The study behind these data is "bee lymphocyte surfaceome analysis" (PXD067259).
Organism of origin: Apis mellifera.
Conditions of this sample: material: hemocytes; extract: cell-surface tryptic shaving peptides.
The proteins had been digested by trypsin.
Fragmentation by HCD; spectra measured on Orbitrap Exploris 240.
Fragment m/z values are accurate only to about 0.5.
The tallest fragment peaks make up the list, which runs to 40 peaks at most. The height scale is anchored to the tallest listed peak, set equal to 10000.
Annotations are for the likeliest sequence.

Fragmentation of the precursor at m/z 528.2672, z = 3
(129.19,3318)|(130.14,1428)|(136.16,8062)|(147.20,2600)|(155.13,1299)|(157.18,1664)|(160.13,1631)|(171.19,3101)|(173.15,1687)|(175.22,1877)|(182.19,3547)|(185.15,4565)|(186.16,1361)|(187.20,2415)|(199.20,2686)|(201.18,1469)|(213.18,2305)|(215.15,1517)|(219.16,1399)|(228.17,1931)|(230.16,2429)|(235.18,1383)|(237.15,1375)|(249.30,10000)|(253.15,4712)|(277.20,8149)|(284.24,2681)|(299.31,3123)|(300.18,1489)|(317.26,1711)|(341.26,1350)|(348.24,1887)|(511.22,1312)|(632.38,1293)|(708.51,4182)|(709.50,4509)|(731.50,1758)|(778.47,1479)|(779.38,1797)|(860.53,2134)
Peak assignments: 175.22 -> y1 +R | 185.15 -> y3++ +PP | 708.51 -> y7 | 778.47 -> b8 | 157.18 -> y1-H2O
Leading candidate: QFHGGPPGPPGQGPPR (0.98)
Theoretical neutral mass: 1581.7801 Da
Error: -0.2 ppm
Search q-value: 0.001
Protein: Cleavage and polyadenylation specificity factor subunit 6 (LOC551973, A0A7M7IIC5)
Residues: 358-373
Organism: Apis mellifera
Measured neutral mass: 1581.780 Da